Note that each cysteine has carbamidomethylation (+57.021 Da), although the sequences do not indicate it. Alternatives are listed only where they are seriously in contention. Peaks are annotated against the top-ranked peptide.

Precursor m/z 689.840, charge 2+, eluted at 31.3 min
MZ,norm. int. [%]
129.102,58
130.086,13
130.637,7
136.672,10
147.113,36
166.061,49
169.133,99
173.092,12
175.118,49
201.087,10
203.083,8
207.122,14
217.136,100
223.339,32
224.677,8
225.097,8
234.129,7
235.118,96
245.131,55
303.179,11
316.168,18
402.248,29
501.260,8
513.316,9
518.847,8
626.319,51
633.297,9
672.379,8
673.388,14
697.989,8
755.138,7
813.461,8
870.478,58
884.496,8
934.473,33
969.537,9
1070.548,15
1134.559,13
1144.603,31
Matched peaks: y1 at 175.118 | a2 at 217.136 | b2 at 245.131 | y2 at 303.179 | b3 at 316.168 | y3 at 402.248 | y12^2 at 633.297 | y6 at 673.388 | y9-CH4SO at 870.478 | y9 at 934.473 | y11-CH4SO at 1070.548 | y11 at 1134.559
Proposed sequence: LMAEGGM[+15.9949]TAVVQR [0.99]
PTMs: oxidation on M7; Molecular formula: C56H99N17O19S2; Share of listed intensity explained: 39%; Measured neutral mass: 1377.665 Da

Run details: Biological source: Mus musculus. The sample: material: male germ cells; fraction: fraction 3. The digest was prepared with trypsin. Acquired on Q Exactive HF with HCD.